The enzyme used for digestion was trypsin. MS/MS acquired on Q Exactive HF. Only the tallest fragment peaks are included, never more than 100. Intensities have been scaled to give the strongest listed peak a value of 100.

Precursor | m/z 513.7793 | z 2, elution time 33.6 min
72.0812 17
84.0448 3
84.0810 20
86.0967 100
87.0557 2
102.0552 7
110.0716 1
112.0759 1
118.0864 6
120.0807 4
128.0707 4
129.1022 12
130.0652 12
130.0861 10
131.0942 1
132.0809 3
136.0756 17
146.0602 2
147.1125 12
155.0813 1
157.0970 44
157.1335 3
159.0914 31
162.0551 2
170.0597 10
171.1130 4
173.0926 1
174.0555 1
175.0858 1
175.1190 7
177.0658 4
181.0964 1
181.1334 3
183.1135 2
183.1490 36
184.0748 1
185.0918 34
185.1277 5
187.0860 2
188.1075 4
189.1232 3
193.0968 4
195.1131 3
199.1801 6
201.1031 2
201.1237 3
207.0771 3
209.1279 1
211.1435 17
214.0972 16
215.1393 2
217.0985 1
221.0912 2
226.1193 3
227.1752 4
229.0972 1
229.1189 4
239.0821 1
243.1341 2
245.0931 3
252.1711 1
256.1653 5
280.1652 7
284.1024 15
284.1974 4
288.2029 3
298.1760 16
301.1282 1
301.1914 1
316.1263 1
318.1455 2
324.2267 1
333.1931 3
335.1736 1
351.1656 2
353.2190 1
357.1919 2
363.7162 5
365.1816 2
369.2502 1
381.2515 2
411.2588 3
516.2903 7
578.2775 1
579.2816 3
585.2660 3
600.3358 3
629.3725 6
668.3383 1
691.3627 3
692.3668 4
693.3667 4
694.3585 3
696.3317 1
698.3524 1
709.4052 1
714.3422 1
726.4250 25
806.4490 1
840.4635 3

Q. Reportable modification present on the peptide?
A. No, none.

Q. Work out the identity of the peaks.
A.
175.1190	y1 +R
288.2029	y2 +L
516.2903	y4 +NN
629.3725	y5 +L
726.4250	y6 +P
363.7162	y6^2
840.4635	y7 +N
301.1282	b2 +WN
709.4052	y6-NH3
284.1024	b2-NH3
86.0967	L/I immonium
87.0557	N immonium
159.0914	W immonium

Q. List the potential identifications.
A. WNPLNNLR, probability 0.99

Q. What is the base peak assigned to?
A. m/z 86.0967 is labelled L/I immonium, which refers to the immonium ion of leucine or isoleucine.

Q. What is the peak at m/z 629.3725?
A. For m/z 629.3725, the assignment is y5: the last 5 residues (LNNLR), charge 1+.

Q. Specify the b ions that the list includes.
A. b2.